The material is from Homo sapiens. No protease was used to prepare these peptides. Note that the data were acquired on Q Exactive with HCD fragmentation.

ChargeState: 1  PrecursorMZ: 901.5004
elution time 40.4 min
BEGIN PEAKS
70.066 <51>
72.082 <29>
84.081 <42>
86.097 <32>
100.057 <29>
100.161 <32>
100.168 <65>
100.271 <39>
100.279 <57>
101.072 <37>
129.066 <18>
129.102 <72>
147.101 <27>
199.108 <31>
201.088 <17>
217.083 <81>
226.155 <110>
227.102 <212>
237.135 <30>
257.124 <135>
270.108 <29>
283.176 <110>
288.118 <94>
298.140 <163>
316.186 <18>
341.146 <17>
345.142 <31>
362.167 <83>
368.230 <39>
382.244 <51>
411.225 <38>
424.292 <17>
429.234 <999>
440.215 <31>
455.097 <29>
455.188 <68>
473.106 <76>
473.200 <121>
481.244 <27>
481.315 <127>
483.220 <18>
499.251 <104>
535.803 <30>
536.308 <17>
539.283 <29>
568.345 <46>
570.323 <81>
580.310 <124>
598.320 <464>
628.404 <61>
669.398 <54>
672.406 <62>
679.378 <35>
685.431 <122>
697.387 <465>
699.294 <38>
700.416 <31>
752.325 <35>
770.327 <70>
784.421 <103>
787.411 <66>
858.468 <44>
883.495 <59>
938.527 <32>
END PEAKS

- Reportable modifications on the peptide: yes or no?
  No modifications to list.

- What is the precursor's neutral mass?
  That works out to 900.493 Da: (m/z − 1.00728) × 1.

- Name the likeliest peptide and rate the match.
  SEGPKVVSV
P(correct): 99%

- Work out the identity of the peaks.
  628.404 y6 | 685.431 y7 | 217.083 b2 | 499.251 b5 | 598.320 b6 | 697.387 b7 | 784.421 b8 | 481.244 b5-H2O | 580.310 b6-H2O | 679.378 b7-H2O | 570.323 a6 | 669.398 a7 | 883.495 prec-H2O | 283.176 internal GPK | 382.244 internal GPKV | 424.292 internal PKVV | 70.066 immonium P | 72.082 immonium V | 84.081 immonium K-NH3